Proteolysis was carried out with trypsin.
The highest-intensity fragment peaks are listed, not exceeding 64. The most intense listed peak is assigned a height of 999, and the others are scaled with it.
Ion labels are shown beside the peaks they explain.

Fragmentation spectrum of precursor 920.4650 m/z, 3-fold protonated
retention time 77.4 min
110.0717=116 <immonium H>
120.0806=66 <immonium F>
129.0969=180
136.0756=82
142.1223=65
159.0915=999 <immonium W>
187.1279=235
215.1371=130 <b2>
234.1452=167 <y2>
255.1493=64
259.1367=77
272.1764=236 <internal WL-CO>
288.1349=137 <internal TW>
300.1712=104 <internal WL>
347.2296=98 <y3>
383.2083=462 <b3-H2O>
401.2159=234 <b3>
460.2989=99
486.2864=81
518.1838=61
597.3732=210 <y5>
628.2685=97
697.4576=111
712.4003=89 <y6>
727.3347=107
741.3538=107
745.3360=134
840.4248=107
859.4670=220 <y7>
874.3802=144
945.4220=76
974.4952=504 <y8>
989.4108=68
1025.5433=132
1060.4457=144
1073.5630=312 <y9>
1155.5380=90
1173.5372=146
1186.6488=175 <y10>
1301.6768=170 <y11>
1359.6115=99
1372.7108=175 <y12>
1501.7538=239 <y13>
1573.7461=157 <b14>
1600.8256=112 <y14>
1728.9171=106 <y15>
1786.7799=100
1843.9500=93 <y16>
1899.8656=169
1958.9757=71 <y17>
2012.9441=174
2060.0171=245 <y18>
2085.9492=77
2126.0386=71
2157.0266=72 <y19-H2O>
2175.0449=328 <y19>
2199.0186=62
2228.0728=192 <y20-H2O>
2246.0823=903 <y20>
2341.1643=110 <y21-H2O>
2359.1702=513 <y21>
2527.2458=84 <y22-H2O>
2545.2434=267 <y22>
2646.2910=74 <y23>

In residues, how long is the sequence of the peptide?
The peptide has 24 residues.

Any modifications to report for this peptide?
Nope.

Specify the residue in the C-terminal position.
That is lysine (K).

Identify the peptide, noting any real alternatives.
LTWLADTDDKVEADLVDFDHLISK
Certainty: confident
Other possibilities: none found

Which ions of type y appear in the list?
y2, y3, y5, y6, y7, y8, y9, y10, y11, y12, y13, y14, y15, y16, y17, y18, y19, y20, y21, y22 and y23.

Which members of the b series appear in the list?
b2, b3 and b14.

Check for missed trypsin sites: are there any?
1 found, after K10.